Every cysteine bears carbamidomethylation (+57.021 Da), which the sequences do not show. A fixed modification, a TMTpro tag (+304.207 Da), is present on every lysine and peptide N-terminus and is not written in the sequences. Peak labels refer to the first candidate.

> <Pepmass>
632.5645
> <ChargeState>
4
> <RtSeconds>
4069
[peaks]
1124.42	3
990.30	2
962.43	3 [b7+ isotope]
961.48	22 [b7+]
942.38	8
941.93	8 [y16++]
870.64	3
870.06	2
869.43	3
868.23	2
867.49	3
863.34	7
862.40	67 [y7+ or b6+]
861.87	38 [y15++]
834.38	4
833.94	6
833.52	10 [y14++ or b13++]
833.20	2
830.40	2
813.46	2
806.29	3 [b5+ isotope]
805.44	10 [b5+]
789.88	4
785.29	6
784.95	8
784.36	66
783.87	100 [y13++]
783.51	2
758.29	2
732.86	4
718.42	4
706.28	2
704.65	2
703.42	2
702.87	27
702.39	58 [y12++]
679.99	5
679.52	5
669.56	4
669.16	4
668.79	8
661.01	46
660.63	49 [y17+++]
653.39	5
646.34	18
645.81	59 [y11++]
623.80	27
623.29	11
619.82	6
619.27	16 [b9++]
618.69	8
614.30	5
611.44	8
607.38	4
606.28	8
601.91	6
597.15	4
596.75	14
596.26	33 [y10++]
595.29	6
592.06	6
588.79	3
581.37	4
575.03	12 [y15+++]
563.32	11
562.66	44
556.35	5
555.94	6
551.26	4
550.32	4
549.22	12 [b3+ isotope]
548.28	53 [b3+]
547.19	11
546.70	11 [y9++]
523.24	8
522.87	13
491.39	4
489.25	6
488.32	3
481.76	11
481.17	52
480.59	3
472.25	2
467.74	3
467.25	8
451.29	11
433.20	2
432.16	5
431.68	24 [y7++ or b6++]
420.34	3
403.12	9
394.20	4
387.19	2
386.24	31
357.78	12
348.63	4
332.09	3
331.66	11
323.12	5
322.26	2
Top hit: DAGPCGVYLVVDDVDAHHQR
Certainty: 0.99
Not ruled out: none found
Mods: only the fixed ones; Calculated monoisotopic mass: 2526.2246 Da; Mass error: +1.7 ppm; Share of listed intensity explained: 46%; Bonds covered: 8 of 19; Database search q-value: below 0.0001; Source protein: Glyoxalase family protein (KY5_1760, A0A291Q5G6); Location: 75-94; Taxon: Streptomyces formicae; Neutral mass: 2526.229 Da; Order taken from the database: D1-G3, G6-V7, D12-R20

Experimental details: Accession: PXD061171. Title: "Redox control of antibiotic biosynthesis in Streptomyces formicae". This one is from Streptomyces formicae. Proteins were subjected to digestion with trypsin. Precursors were fragmented using CID; instrument: Orbitrap Eclipse. The fragment scans are low resolution (about ±0.5 m/z).